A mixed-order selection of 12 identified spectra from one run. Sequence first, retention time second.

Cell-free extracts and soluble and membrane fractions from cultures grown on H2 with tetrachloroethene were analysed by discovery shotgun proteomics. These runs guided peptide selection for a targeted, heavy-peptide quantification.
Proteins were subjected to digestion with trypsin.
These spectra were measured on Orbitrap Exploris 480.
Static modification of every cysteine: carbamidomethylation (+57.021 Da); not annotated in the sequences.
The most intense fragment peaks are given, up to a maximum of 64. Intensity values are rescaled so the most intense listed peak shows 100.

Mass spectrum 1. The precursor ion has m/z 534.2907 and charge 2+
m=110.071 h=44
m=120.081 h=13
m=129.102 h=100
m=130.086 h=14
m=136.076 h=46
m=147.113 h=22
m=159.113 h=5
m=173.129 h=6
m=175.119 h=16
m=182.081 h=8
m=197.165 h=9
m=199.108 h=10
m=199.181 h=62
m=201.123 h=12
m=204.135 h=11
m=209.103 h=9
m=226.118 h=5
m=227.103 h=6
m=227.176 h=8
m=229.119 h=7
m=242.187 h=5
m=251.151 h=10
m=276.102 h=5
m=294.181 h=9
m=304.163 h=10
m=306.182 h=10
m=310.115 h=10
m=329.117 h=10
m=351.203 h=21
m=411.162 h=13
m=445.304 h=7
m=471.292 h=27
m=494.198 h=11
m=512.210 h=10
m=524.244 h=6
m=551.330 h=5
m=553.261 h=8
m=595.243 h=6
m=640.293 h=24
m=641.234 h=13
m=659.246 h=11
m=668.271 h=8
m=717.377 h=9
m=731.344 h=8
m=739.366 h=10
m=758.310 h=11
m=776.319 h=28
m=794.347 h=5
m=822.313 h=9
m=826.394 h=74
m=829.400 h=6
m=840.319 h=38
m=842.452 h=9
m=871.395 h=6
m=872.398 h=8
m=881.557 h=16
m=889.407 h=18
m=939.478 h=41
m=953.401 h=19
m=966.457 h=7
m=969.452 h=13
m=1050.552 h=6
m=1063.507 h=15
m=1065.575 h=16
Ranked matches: {"KLSVSSDFGK": 0.99}
Ions assigned:
- 120.081: Imm-F
- 129.102: y1-H2O+
- 130.086: y1-NH3+
- 147.113: y1+
- 204.135: y2+
- 242.187: b2+
- 351.203: y3+
- 553.261: y5+
- 640.293: y6+
- 717.377: b7+
- 739.366: y7+
- 826.394: y8+
- 939.478: y9+
Recorded at 44.6 min

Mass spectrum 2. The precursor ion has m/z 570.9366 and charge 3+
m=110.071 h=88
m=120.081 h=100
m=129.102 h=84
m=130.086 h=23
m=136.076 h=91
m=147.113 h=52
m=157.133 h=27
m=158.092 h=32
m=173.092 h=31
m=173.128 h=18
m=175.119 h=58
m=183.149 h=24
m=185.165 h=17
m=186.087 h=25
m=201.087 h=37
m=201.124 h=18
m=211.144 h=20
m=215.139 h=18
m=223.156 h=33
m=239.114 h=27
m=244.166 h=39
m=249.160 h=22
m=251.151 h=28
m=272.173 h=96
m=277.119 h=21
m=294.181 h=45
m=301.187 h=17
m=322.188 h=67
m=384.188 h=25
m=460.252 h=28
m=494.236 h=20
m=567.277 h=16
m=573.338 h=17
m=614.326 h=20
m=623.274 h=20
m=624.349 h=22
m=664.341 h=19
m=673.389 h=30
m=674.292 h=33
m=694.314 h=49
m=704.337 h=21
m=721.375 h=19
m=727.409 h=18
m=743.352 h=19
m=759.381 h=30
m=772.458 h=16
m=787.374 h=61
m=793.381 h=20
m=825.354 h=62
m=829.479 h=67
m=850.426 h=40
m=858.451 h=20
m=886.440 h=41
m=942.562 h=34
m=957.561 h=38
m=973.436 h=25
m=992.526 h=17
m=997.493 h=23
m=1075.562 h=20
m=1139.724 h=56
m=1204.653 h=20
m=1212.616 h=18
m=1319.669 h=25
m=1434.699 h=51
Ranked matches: {"LRDECLVMAEGDFR": 0.99}
Ions assigned:
- 120.081: Imm-F
- 158.092: y1-NH3+
- 175.119: y1+
- 322.188: y2+
- 494.236: y4+
- 623.274: y5+
- 674.292: b5+
- 694.314: y6+
- 759.381: a6+
- 787.374: b6+
- 825.354: y7+
- 858.451: a7+
- 886.440: b7+
Recorded at 56.5 min

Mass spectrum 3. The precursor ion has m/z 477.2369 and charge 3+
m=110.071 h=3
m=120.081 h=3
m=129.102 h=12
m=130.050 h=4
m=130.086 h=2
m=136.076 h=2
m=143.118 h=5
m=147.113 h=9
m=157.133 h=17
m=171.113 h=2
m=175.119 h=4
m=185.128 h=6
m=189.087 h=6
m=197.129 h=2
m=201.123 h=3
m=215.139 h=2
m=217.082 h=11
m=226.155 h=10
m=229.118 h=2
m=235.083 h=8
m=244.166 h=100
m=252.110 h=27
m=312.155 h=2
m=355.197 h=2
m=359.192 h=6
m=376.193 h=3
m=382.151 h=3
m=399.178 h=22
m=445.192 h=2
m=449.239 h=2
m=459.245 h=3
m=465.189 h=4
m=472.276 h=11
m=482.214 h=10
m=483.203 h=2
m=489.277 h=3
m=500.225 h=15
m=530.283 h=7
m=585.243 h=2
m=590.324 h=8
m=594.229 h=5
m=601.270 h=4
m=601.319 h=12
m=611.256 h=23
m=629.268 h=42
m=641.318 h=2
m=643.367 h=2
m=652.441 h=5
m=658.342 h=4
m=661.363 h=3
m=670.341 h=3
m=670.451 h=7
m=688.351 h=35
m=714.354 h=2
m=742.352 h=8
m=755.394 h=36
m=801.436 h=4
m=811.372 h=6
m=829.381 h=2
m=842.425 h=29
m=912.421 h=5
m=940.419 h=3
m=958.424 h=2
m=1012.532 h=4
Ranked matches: {"NHFTELSEIDPK": 0.99}
Ions assigned:
- 110.071: Imm-H
- 120.081: Imm-F
- 129.102: y1-H2O+
- 130.086: y1-NH3+
- 147.113: y1+
- 189.087: internal-SE-CO
- 201.123: internal-LS
- 217.082: internal-SE
- 226.155: y2-H2O+
- 229.118: internal-ID
- 235.083: b2-NH3+
- 244.166: y2+
- 252.110: b2+
- 359.192: y3+
- 382.151: b3-NH3+
- 399.178: b3+
- 445.192: internal-SEID
- 472.276: y4+
- 482.214: b4-H2O+
- 483.203: b4-NH3+
- 500.225: b4+
- 601.270: a5+
- 601.319: y5+
- 611.256: b5-H2O+
- 629.268: b5+
- 670.341: y6-H2O+
- 688.351: y6+
- 714.354: a6+
- 742.352: b6+
- 801.436: y7+
- 811.372: b7-H2O+
- 829.381: b7+
- 940.419: b8-H2O+
- 958.424: b8+
Recorded at 52.5 min

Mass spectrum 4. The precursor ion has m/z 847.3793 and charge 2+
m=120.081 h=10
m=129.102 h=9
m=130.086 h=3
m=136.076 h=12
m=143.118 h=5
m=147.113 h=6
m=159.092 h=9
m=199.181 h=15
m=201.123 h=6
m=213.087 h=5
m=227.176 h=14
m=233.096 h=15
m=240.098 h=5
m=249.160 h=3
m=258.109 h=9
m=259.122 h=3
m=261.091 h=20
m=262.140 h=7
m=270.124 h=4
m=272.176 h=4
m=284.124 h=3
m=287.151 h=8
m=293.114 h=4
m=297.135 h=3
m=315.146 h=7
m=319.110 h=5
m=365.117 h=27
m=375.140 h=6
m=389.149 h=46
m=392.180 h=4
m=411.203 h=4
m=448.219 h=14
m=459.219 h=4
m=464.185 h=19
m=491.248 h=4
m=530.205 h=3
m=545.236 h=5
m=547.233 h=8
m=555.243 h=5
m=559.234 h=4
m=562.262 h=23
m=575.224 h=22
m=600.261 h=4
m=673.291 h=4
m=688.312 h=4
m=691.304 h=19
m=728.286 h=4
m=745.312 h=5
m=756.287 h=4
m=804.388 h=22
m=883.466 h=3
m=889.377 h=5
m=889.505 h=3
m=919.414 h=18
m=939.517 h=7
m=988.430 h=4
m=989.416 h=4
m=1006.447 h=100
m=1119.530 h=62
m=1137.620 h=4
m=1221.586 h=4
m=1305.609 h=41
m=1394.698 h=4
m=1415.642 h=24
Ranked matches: {"MEQWISDIENWDK": 0.99}
Ions assigned:
- 129.102: y1-H2O+
- 130.086: y1-NH3+
- 147.113: y1+
- 159.092: Imm-W
- 201.123: internal-IS
- 233.096: a2+
- 240.098: internal-EQ-H2O
- 258.109: internal-EQ
- 261.091: b2+
- 262.140: y2+
- 287.151: internal-QW-CO
- 315.146: internal-QW
- 389.149: b3+
- 448.219: y3+
- 545.236: y4-NH3+
- 547.233: a4+
- 562.262: y4+
- 575.224: b4+
- 673.291: y5-H2O+
- 688.312: b5+
- 691.304: y5+
- 804.388: y6+
- 919.414: y7+
- 988.430: y8-H2O+
- 989.416: y8-NH3+
- 1006.447: y8+
- 1119.530: y9+
- 1305.609: y10+
Recorded at 70.6 min

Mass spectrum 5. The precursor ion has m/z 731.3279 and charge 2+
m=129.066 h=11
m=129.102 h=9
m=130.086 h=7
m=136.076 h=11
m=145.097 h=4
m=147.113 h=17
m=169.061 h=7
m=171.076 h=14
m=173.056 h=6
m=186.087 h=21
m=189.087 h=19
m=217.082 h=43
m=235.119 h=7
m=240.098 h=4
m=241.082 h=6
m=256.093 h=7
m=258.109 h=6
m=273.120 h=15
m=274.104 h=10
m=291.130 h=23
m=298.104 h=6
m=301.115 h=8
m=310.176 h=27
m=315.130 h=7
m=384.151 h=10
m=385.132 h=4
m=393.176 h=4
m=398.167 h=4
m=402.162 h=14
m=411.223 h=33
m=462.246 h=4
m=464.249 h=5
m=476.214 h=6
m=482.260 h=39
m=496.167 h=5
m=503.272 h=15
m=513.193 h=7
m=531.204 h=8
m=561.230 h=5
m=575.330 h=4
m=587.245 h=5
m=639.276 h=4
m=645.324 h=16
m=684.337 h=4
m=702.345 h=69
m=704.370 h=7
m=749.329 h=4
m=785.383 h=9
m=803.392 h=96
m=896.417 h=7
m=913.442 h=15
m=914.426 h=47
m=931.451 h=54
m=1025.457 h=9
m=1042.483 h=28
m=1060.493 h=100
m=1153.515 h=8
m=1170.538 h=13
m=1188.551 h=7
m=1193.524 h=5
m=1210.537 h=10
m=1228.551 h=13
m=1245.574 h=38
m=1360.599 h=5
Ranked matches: {"TDGQEQTGYATYK": 0.99}
Ions assigned:
- 129.102: y1-H2O+
- 130.086: y1-NH3+
- 136.076: Imm-Y
- 147.113: y1+
- 173.056: internal-DG
- 186.087: internal-GQ
- 189.087: a2+
- 217.082: b2+
- 240.098: internal-QE-H2O
- 256.093: b3-H2O+
- 258.109: internal-QE
- 274.104: b3+
- 301.115: internal-DGQ
- 310.176: y2+
- 315.130: internal-GQE
- 384.151: b4-H2O+
- 385.132: b4-NH3+
- 393.176: internal-TGYA
- 402.162: b4+
- 411.223: y3+
- 464.249: y4-H2O+
- 482.260: y4+
- 513.193: b5-H2O+
- 531.204: b5+
- 645.324: y5+
- 684.337: y6-H2O+
- 702.345: y6+
- 785.383: y7-H2O+
- 803.392: y7+
- 913.442: y8-H2O+
- 914.426: y8-NH3+
- 931.451: y8+
- 1042.483: y9-H2O+
- 1060.493: y9+
- 1170.538: y10-H2O+
- 1188.551: y10+
- 1228.551: y11-NH3+
- 1245.574: y11+
- 1360.599: y12+
Recorded at 40.0 min

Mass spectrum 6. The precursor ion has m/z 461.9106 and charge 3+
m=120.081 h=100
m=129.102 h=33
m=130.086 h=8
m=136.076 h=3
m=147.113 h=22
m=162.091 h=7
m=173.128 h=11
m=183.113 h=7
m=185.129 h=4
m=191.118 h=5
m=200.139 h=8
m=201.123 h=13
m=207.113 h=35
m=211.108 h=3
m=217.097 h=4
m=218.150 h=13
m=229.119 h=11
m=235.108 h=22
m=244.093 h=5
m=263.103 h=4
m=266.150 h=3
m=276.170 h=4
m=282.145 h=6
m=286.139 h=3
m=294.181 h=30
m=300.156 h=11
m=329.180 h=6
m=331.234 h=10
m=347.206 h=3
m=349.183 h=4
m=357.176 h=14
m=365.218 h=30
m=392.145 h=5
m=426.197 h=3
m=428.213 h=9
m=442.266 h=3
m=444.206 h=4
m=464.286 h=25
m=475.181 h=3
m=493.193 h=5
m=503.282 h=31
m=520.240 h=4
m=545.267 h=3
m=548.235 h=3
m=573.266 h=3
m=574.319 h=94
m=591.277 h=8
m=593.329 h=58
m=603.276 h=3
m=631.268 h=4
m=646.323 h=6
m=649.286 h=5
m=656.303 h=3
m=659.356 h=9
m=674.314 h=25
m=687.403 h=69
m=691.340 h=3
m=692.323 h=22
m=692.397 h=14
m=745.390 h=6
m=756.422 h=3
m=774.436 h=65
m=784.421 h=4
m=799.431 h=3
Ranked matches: {"AKFDETVEVAFK": 0.99}
Ions assigned:
- 120.081: Imm-F
- 129.102: y1-H2O+
- 130.086: y1-NH3+
- 147.113: y1+
- 183.113: y3++
- 200.139: b2+
- 276.170: y2-H2O+
- 282.145: internal-EVA-H2O
- 294.181: y2+
- 300.156: internal-EVA
- 347.206: b3+
- 365.218: y3+
- 392.145: internal-FDE
- 464.286: y4+
- 493.193: internal-FDET
- 520.240: internal-KFDE
- 573.266: b5-H2O+
- 591.277: b5+
- 593.329: y5+
- 674.314: b6-H2O+
- 692.323: b6+
- 692.397: y6+
Recorded at 55.6 min

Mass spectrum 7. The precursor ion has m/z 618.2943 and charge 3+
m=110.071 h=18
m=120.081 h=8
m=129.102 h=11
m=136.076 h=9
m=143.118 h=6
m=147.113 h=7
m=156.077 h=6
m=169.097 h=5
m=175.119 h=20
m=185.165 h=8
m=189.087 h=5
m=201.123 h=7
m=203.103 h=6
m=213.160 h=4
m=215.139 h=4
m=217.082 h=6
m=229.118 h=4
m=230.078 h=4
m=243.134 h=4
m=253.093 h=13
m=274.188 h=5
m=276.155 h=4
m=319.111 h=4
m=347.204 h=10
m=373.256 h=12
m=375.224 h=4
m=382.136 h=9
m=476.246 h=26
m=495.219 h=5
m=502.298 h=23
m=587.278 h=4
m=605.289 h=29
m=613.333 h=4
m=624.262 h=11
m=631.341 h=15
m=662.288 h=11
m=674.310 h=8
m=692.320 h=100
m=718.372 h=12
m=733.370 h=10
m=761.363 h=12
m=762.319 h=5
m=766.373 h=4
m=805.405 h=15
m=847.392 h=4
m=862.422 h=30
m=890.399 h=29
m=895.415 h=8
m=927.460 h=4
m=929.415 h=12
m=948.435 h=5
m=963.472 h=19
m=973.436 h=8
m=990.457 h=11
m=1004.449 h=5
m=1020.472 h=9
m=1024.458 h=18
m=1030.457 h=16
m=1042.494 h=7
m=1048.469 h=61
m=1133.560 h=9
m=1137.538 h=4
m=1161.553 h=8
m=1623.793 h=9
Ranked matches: {"DNFREVETGLSEETAR": 0.99}
Ions assigned:
- 120.081: Imm-F
- 175.119: y1+
- 189.087: internal-SE-CO
- 201.123: internal-LS
- 217.082: internal-SE
- 229.118: internal-EV
- 230.078: b2+
- 347.204: y3+
- 476.246: y4+
- 587.278: y5-H2O+
- 605.289: y5+
- 662.288: b5+
- 674.310: y6-H2O+
- 692.320: y6+
- 761.363: b6+
- 805.405: y7+
- 862.422: y8+
- 890.399: b7+
- 963.472: y9+
- 973.436: b8-H2O+
- 1020.472: a9+
- 1030.457: b9-H2O+
- 1048.469: b9+
- 1133.560: a10+
- 1161.553: b10+
- 1623.793: y14+
Recorded at 53.8 min

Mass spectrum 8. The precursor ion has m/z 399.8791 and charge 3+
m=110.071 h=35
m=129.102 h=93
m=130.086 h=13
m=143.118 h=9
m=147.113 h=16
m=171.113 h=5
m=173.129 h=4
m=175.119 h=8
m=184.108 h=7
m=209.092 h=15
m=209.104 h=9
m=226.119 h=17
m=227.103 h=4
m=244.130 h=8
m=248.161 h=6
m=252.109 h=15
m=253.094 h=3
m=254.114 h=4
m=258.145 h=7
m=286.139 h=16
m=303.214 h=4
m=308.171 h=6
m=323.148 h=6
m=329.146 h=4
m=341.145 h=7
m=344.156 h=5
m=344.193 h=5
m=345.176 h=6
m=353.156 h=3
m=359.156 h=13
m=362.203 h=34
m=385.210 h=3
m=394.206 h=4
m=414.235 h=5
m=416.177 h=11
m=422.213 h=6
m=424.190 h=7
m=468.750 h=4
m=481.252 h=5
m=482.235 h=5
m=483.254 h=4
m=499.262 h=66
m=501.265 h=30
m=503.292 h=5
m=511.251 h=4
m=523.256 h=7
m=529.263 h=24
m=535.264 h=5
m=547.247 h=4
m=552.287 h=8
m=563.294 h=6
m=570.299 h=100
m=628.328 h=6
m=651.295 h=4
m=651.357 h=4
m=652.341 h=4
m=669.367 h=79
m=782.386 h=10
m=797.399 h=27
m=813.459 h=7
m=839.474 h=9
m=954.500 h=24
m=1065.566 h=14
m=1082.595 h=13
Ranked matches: {"DKDGIVAHNTK": 0.99}
Ions assigned:
- 110.071: Imm-H
- 129.102: y1-H2O+
- 130.086: y1-NH3+
- 143.118: internal-GI-CO
- 147.113: y1+
- 171.113: internal-GI
- 209.104: internal-AH
- 226.119: b2-H2O+
- 227.103: b2-NH3+
- 244.130: b2+
- 248.161: y2+
- 252.109: internal-HN
- 286.139: internal-DGI
- 308.171: internal-VAH
- 323.148: internal-AHN
- 341.145: b3-H2O+
- 344.193: y3-H2O+
- 345.176: y3-NH3+
- 353.156: internal-HNT
- 359.156: b3+
- 362.203: y3+
- 385.210: internal-DGIV
- 394.206: p-NH3+++
- 414.235: internal-KDGI
- 416.177: b4+
- 422.213: internal-VAHN
- 468.750: y9-H2O++
- 481.252: y4-H2O+
- 482.235: y4-NH3+
- 499.262: y4+
- 501.265: a5+
- 511.251: b5-H2O+
- 529.263: b5+
- 552.287: y5-H2O+
- 570.299: y5+
- 628.328: b6+
- 651.357: y6-H2O+
- 652.341: y6-NH3+
- 669.367: y6+
- 839.474: y8+
- 954.500: y9+
- 1065.566: y10-NH3+
- 1082.595: y10+
Recorded at 29.1 min

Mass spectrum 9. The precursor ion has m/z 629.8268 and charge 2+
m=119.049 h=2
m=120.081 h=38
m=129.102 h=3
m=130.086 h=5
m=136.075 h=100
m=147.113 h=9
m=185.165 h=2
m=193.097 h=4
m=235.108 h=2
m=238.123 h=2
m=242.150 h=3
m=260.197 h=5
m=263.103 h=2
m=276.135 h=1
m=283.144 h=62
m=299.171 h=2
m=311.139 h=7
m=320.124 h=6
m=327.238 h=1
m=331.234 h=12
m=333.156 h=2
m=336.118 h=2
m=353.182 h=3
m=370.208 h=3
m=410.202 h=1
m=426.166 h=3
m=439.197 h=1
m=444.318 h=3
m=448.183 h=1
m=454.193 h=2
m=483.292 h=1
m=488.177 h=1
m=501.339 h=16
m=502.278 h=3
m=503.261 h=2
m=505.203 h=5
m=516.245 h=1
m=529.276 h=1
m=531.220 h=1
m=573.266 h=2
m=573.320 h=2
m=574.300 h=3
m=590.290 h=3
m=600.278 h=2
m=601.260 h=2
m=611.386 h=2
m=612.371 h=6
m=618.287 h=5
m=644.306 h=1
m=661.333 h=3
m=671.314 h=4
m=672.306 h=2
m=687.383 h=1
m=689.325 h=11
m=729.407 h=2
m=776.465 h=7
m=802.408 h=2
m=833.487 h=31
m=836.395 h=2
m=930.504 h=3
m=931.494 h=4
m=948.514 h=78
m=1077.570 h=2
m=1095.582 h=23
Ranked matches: {"YFDGFQGLAIK": 0.99}
Ions assigned:
- 120.081: Imm-F
- 129.102: y1-H2O+
- 130.086: y1-NH3+
- 136.075: Imm-Y
- 147.113: y1+
- 235.108: internal-FD-CO
- 242.150: internal-GLA
- 260.197: y2+
- 263.103: internal-FD
- 276.135: internal-FQ
- 283.144: a2+
- 299.171: internal-QGL
- 311.139: b2+
- 320.124: internal-FDG
- 331.234: y3+
- 333.156: internal-GFQ
- 370.208: internal-QGLA
- 426.166: b3+
- 444.318: y4+
- 448.183: internal-DGFQ
- 501.339: y5+
- 612.371: y6-NH3+
- 776.465: y7+
- 833.487: y8+
- 930.504: y9-H2O+
- 931.494: y9-NH3+
- 948.514: y9+
- 1077.570: y10-H2O+
- 1095.582: y10+
Recorded at 65.9 min

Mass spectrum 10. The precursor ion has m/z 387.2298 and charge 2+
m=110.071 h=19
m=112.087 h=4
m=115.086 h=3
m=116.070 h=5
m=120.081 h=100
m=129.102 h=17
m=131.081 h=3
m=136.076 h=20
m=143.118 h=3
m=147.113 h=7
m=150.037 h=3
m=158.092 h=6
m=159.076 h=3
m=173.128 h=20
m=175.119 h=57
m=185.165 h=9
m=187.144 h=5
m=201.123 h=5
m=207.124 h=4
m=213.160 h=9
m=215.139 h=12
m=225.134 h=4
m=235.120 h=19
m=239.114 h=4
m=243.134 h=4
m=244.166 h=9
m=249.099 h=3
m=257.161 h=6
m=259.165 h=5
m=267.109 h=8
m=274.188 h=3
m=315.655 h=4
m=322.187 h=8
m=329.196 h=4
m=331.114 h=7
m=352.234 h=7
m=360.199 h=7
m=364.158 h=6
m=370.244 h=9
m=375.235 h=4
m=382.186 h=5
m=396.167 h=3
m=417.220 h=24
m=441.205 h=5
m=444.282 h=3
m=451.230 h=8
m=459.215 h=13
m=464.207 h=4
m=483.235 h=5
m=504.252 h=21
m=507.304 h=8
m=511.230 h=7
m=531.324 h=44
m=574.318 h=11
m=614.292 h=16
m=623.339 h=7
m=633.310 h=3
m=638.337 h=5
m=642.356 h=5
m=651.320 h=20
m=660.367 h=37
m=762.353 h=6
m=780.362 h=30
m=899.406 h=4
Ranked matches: {"IEGVTVR": 0.95}
Ions assigned:
- 112.087: Imm-R-NH3
- 158.092: y1-NH3+
- 175.119: y1+
- 215.139: a2+
- 243.134: b2+
- 257.161: y2-NH3+
- 274.188: y2+
- 375.235: y3+
- 531.324: y5+
- 642.356: y6-H2O+
- 660.367: y6+
Likely interfering peptide: FPHEFSGGQR (3+), giving y3+ 360.199, b3+ 382.186, y4+ 417.220, y5+ 504.252, b4+ 511.230, y6+ 651.320, y7+ 780.362
Recorded at 42.9 min

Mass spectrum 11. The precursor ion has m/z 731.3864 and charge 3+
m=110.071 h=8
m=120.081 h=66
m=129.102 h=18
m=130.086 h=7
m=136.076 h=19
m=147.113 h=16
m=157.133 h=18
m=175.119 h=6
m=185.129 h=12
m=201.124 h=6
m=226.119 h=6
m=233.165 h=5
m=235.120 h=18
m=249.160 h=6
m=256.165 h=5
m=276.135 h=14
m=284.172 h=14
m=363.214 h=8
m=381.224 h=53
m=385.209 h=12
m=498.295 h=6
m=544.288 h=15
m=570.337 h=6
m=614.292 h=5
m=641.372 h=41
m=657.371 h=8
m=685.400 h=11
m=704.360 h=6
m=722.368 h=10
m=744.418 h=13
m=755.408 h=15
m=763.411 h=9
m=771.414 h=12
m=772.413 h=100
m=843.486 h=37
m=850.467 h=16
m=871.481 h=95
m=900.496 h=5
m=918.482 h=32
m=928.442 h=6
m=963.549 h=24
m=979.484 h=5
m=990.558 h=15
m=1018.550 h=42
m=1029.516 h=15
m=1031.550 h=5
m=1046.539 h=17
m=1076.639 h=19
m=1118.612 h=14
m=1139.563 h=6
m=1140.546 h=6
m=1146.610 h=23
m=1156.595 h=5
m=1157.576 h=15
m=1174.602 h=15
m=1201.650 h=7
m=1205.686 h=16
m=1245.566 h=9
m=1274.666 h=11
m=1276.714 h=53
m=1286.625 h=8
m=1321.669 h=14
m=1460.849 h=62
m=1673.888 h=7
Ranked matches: {"VRQSVAMVFQQFNLYPHK": 0.99}
Ions assigned:
- 110.071: Imm-H
- 120.081: b2-NH3++
- 129.102: y1-H2O+
- 130.086: y1-NH3+
- 136.076: Imm-Y
- 147.113: y1+
- 235.120: internal-PH
- 276.135: internal-FQ
- 284.172: y2+
- 363.214: y3-H2O+
- 381.224: y3+
- 544.288: y4+
- 570.337: b5+
- 641.372: b6+
- 657.371: y5+
- 744.418: a7+
- 771.414: y6+
- 772.413: b7+
- 843.486: a8+
- 871.481: b8+
- 918.482: y7+
- 990.558: a9+
- 1018.550: b9+
- 1029.516: y8-NH3+
- 1046.539: y8+
- 1118.612: a10+
- 1146.610: b10+
- 1157.576: y9-NH3+
- 1174.602: y9+
- 1274.666: b11+
- 1321.669: y10+
Likely interfering peptide: AIAEILKEEGFIK (2+), giving b2+ 185.129, b3+ 256.165, b4+ 385.209, b5+ 498.295, y6+ 722.368, y7+ 850.467, y8+ 963.549, y9+ 1076.639, b11+ 1201.650, y11+ 1276.714
Recorded at 64.7 min

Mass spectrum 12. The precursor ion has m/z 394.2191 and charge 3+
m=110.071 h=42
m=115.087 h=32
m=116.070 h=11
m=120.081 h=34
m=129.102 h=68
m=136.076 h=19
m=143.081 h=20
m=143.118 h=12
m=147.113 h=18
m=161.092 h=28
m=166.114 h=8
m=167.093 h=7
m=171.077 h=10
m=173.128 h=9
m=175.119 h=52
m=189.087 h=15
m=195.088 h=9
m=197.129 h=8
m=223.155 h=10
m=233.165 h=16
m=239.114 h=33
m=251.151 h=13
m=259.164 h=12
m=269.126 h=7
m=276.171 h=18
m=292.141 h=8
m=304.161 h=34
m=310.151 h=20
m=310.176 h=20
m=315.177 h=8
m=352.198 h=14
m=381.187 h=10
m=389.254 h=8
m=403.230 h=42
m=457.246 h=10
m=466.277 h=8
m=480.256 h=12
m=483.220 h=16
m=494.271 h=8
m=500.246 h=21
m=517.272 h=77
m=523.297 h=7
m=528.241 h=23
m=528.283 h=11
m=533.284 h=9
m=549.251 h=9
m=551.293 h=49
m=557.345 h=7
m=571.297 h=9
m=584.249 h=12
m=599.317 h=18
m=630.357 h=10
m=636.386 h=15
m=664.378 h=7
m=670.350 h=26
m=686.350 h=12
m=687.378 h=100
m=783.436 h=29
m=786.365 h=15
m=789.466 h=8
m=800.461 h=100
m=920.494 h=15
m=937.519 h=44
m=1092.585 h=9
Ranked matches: {"AATHLGINVER": 0.99}
Ions assigned:
- 110.071: Imm-H
- 115.087: a2+
- 143.081: b2+
- 175.119: y1+
- 223.155: internal-HL-CO
- 239.114: internal-TH
- 251.151: internal-HL
- 292.141: internal-ATH-H2O
- 304.161: y2+
- 310.151: internal-ATH
- 352.198: internal-THL
- 381.187: b4+
- 403.230: y3+
- 466.277: a5+
- 494.271: b5+
- 500.246: y4-NH3+
- 517.272: y4+
- 523.297: a6+
- 533.284: b6-H2O+
- 551.293: b6+
- 630.357: y5+
- 636.386: a7+
- 664.378: b7+
- 670.350: y6-NH3+
- 687.378: y6+
- 783.436: y7-NH3+
- 800.461: y7+
- 920.494: y8-NH3+
- 937.519: y8+
- 1092.585: y10-NH3+
Likely interfering peptide: TSAAFKY (2+), giving b2+ 189.087, y2+ 310.176, y3+ 457.246, y4+ 528.283, y5+ 599.317, y6+ 686.350
Recorded at 45.9 min